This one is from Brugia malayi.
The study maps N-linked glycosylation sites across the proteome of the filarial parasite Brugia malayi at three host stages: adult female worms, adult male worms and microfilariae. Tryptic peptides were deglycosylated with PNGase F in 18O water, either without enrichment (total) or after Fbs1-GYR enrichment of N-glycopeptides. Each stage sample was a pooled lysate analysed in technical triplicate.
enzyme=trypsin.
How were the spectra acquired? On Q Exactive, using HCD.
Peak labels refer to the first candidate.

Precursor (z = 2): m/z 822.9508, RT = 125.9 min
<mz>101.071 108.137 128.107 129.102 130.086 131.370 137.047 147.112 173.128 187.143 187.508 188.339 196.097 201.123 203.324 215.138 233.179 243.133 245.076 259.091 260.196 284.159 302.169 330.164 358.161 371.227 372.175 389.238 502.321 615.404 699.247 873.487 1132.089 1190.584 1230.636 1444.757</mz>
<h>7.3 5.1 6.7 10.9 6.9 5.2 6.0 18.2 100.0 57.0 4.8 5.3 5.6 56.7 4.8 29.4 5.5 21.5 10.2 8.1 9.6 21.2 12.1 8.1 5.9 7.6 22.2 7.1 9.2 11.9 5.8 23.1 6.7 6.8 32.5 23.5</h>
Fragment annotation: 147.112 -> y1 +K; 260.196 -> y2 +L; 389.238 -> y3 +E; 502.321 -> y4 +I; 615.404 -> y5 +L; 873.487 -> y7 +EE; 1230.636 -> y10 +DEL; 1444.757 -> y12 +TI; 201.123 -> b2 +TV; 302.169 -> b3 +T; 129.102 -> y1-H2O; 130.086 -> y1-NH3; 371.227 -> y3-H2O; 284.159 -> b3-H2O; 173.128 -> a2; 187.143 -> TI-CO internal; 215.138 -> TI internal; 243.133 -> EL internal; 245.076 -> DE internal; 259.091 -> EE internal; 330.164 -> TID internal; 358.161 -> IDE internal; 372.175 -> ELE internal
Best candidate: TVTIDELEELIELK
How sure: confident, 99%
Competing matches: none
Mods: none; Elemental formula: C73H125N15O27; Share of listed intensity explained: 87%; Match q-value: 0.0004; Protein match: Calcium-binding protein CBP-1, putative (Bma-cbn-1, A0A4E9F3P8); Organism: Brugia malayi; Observed mass: 1643.887 Da